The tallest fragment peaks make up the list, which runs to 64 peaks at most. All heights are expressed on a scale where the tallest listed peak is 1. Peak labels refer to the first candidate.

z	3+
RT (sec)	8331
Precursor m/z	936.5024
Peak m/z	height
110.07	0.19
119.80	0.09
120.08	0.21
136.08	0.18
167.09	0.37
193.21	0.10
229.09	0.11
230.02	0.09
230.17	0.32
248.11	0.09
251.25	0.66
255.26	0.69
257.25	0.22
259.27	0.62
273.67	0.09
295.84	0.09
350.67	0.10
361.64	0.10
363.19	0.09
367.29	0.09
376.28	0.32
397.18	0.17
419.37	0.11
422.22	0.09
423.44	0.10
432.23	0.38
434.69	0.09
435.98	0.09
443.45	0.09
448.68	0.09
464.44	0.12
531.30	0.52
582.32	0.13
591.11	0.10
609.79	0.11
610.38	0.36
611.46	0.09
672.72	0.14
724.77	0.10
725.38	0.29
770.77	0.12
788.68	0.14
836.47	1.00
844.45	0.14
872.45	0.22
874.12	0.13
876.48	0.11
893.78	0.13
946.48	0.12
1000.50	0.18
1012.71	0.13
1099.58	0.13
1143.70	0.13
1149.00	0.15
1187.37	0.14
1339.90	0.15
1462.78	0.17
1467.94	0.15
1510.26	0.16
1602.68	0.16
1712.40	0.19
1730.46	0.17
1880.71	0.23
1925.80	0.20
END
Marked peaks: y1 +K[+229.1629] = 376.28 | y3 +SF = 610.38 | y5 +PE = 836.47 | b2 +[+229.1629]-SD = 432.23 | b3 +V = 531.30 | b4 +H[+57.0215] = 725.38 | b4++ = 363.19 | b5 +F = 872.45 | b6 +Q = 1000.50 | b7 +V = 1099.58 | a5 = 844.45 | int(PANN) = 397.18 | H immonium = 110.07 | F immonium = 120.08 | Y immonium = 136.08 | tag ion = 230.17
Candidate peptides: {"[+229.1629]-SDVH[+57.0215]FQVYTVPANNLPESFK[+229.1629]": "good"}
Formula: C123[13C]8H197N29[15N]2O37 | Monoisotopic mass: 2806.4696 Da | Error: +5.6 ppm | Share of listed intensity explained: 38% | Cleavages seen: 9 of 19 | Measured neutral mass: 2806.485 Da

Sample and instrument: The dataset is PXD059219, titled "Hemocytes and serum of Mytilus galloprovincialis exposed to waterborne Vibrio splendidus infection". The sample was sourced from Mytilus galloprovincialis. Hemolymph pools centrifuged into hemocytes and serum; urea/thiourea/CHAPS lysis, acetone precipitation, TCEP/IAA, trypsin digestion; TMT-10plex labelling (5 control, 5 infected), high-pH reversed-phase fractionation into 8 fractions; nanoLC-MS/MS on LTQ-Orbitrap Elite. The protease used was trypsin. Measured on LTQ Orbitrap Elite.